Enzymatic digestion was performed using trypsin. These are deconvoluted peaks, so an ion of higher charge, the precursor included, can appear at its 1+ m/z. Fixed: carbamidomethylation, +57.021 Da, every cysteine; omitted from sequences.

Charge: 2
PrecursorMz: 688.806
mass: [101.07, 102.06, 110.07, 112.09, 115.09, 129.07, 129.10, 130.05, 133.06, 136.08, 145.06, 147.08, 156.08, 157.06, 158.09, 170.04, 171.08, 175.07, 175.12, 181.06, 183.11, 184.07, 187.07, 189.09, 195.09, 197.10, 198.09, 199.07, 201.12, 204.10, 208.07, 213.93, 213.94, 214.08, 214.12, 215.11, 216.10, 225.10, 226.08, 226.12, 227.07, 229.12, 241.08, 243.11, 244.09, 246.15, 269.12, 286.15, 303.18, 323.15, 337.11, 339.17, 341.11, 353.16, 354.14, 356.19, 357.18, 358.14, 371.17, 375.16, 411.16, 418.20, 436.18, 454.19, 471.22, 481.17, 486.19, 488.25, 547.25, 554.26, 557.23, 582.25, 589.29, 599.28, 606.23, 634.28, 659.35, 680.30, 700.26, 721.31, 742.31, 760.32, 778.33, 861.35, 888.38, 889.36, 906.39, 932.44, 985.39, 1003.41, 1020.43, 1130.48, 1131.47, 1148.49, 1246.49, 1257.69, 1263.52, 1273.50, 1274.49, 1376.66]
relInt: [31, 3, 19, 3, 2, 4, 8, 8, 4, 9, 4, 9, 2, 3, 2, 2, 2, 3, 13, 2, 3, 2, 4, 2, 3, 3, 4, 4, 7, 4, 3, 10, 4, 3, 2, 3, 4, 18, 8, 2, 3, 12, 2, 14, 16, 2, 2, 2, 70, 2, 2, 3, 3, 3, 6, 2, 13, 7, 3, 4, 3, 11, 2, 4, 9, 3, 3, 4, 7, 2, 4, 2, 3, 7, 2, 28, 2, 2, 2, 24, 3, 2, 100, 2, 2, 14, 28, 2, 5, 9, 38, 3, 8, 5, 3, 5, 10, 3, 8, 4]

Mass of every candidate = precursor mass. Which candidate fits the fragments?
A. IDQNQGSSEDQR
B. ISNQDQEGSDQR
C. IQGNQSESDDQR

(A)
How many b and y ions does each candidate match? 15 for A, 5 for B and 5 for C.

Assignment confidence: 99%
Peak annotations:
101.07: immonium Q
102.06: immonium E
112.09: immonium R-NH3
145.06: internal-GS
147.08: internal-SS-CO
157.06: internal-SS-H2O
158.09: y(1)-NH3
175.07: internal-SS
175.12: y(1)
201.12: a(2)
215.11: internal-QN-CO
216.10: internal-DQ-CO
229.12: b(2)
243.11: internal-QN
244.09: internal-DQ
286.15: y(2)-NH3
303.18: y(2)
339.17: b(3)-H2O
357.18: b(3)
358.14: internal-DQN
371.17: internal-QNQ
418.20: y(3)
454.19: b(4)-NH3
471.22: b(4)
486.19: internal-DQNQ
547.25: y(4)
582.25: b(5)-NH3
599.28: b(5)
634.28: y(5)
680.30: precursor-NH3^2
721.31: y(6)
760.32: y(7)-H2O
778.33: y(7)
888.38: y(8)-H2O
889.36: y(8)-NH3
906.39: y(8)
1003.41: y(9)-NH3
1020.43: y(9)
1130.48: y(10)-H2O
1131.47: y(10)-NH3
1148.49: y(10)
1246.49: y(11)-NH3
1263.52: y(11)